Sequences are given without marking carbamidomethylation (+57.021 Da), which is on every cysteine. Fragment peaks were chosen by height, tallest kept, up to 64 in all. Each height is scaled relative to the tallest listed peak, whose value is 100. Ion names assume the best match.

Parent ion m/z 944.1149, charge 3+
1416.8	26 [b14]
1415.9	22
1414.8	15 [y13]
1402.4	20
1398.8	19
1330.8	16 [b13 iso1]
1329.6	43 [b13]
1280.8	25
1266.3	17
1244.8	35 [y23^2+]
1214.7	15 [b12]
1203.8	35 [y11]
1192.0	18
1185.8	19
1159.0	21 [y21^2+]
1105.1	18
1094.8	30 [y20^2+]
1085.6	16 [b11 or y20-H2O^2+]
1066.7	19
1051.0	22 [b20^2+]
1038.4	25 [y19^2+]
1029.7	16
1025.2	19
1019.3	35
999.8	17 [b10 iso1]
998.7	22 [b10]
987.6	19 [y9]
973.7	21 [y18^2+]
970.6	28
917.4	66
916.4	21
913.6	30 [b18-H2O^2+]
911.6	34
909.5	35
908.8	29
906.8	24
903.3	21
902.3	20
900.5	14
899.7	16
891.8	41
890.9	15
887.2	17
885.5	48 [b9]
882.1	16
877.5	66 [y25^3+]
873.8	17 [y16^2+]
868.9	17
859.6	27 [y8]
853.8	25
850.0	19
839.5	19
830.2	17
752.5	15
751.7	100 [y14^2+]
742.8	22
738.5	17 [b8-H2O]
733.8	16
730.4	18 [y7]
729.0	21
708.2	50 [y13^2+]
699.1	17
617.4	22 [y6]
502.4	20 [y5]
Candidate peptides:
#1 [Formyl]-GDAAGDKLELSEDSPNSEQELDKIGGK, 70%
Neutral mass: 2829.323 Da

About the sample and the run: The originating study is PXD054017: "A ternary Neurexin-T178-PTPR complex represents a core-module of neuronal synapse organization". Species listed for the study: Mus musculus and Rattus norvegicus. Conditions of this sample: material: brain membrane fraction; treatment: affinity purification with anti-RTN4R; method: Orbitrap Elite, CID top10. Enzyme used for proteolysis: trypsin. The fragment scans are low resolution (about ±0.5 m/z).